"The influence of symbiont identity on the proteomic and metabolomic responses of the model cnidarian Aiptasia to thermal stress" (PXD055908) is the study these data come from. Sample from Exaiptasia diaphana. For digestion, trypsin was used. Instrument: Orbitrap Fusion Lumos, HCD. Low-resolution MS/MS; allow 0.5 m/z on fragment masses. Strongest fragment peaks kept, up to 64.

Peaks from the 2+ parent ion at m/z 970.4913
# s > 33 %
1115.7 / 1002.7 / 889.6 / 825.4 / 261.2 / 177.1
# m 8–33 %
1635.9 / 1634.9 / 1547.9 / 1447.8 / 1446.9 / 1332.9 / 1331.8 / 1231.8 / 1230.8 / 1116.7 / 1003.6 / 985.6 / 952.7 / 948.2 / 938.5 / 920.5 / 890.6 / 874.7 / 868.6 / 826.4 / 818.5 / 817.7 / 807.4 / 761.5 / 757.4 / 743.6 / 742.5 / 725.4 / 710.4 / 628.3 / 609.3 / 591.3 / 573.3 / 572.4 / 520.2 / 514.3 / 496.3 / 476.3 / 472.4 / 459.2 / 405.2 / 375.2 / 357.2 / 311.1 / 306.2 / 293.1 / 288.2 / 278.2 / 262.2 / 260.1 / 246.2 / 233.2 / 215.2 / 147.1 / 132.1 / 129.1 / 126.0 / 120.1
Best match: (+57.02)-FTSTDTDIIFNRPEVK
Confidence: fair, 75%
Not ruled out: other, speculative, 25%
Precursor neutral mass: 1938.968 Da
Identified fragments: {"imm. F": 120.1, "y1": 147.1, "a1": 177.1, "y2": 246.2, "a2": 278.2, "b2-H2O": 288.2, "b2": 306.2, "b3-H2O or y3": 375.2, "y4": 472.4, "b4-H2O": 476.3, "b5-H2O": 591.3, "b5": 609.3, "y5": 628.3, "b6": 710.4, "y6-NH3": 725.4, "y6": 742.5, "y6 isotope": 743.6, "b7-H2O": 807.4, "b7": 825.4, "b7 isotope": 826.4, "y15 2+": 868.6, "y7": 889.6, "y7 isotope": 890.6, "b8-H2O": 920.5, "b8": 938.5, "y8-NH3": 985.6, "y8": 1002.7, "y8 isotope": 1003.6, "y9": 1115.7, "y9 isotope": 1116.7, "y10": 1230.8, "y10 isotope": 1231.8, "y11": 1331.8, "y11 isotope": 1332.9, "y12": 1446.9, "y12 isotope": 1447.8, "y13": 1547.9, "y14": 1634.9, "y14 isotope": 1635.9}